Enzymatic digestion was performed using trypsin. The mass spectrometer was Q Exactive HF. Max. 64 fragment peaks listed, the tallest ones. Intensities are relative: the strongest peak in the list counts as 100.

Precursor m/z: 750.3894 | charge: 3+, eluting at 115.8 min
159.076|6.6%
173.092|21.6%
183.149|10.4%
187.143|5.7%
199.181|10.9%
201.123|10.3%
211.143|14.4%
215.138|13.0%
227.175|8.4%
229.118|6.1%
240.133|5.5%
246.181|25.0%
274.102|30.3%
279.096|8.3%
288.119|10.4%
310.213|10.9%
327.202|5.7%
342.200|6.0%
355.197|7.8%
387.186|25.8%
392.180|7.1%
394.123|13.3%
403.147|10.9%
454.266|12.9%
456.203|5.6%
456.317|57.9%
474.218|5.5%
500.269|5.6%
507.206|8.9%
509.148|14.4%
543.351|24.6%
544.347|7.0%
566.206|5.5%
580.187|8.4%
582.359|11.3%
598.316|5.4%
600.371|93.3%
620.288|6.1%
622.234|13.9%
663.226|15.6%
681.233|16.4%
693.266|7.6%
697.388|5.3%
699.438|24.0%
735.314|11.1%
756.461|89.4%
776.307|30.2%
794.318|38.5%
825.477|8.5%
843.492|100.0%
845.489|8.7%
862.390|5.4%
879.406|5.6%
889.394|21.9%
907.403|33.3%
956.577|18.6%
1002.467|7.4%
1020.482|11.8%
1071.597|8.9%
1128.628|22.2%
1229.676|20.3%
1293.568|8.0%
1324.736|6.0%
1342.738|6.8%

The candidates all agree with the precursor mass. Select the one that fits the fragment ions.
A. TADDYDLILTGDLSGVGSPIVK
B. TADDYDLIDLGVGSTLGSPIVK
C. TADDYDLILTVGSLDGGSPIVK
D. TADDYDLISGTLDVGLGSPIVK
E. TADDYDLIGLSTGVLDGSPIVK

A. Matched b and y ion counts: 21 for A, 12 for B, 15 for C, 12 for D and 12 for E.

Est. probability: 0.99
Interpreted peaks: internal TG (159.08); b2+ (173.09); internal PI-CO (183.15); internal LT-CO (187.14); internal LI-CO (199.18); internal LS (201.12); internal PI (211.14); internal LT (215.14); internal LI (227.18); internal DL (229.12); y2+ (246.18); internal TGD (274.10); internal DY (279.10); b3+ (288.12); internal PIV (310.21); internal DLI (342.20); internal GSPI (355.20); internal LTGD (387.19); internal YDL (392.18); internal DDY (394.12); b4+ (403.15); y4+ (456.32); internal DYDL (507.21); internal DDYD (509.15); y5+ (543.35); b5+ (566.21); y6-H2O+ (582.36); y6+ (600.37); b6-H2O+ (663.23); b6+ (681.23); y7+ (699.44); y8+ (756.46); b7-H2O+ (776.31); b7+ (794.32); y9-H2O+ (825.48); y9+ (843.49); a8+ (879.41); b8-H2O+ (889.39); b8+ (907.40); y10+ (956.58); b9-H2O+ (1002.47); b9+ (1020.48); y11+ (1071.60); y12+ (1128.63); y13+ (1229.68); b12+ (1293.57); y14-H2O+ (1324.74); y14+ (1342.74)